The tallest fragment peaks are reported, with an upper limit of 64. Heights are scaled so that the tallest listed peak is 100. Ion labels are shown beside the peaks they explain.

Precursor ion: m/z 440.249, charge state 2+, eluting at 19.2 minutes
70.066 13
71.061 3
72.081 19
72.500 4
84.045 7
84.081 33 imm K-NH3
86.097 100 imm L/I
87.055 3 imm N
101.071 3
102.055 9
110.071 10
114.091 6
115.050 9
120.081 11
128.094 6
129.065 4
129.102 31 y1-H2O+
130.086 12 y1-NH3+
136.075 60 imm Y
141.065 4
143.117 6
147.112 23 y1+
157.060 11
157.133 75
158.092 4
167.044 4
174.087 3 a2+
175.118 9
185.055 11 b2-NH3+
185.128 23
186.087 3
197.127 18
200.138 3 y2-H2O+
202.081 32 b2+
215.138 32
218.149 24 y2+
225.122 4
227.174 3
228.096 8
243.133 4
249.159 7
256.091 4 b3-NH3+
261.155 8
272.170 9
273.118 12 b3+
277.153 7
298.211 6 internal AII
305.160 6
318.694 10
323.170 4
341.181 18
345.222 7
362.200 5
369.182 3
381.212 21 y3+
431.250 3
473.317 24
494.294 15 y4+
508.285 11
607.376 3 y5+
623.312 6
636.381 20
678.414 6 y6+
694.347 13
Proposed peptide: SNAIIYAK - 0.99
Modified residues: none
Theoretical neutral mass: 878.4862 Da
Matched intensity: 46%
Cleavages seen: 6 of 7
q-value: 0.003
Source protein: Bifunctional purine biosynthesis protein PurH (purH, A0A0K2GBZ2)
Residues: 420-427
Protein's organism: Nitrospira moscoviensis
Neutral mass: 878.483 Da

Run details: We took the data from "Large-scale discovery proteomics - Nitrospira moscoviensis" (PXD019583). Taxonomy: Nitrospira moscoviensis. Sample details: run type: fraction series; strain: M-1; genome: NZ_CP011801.1; material: cells; medium: NOB mineral salts medium with nitrite; setting: membrane bioreactor, steady state; extract: soluble protein fraction, high pH reversed-phase fractionated; fraction: high pH fraction 3. Protein digestion was performed with trypsin. The peptides were measured on Q Exactive.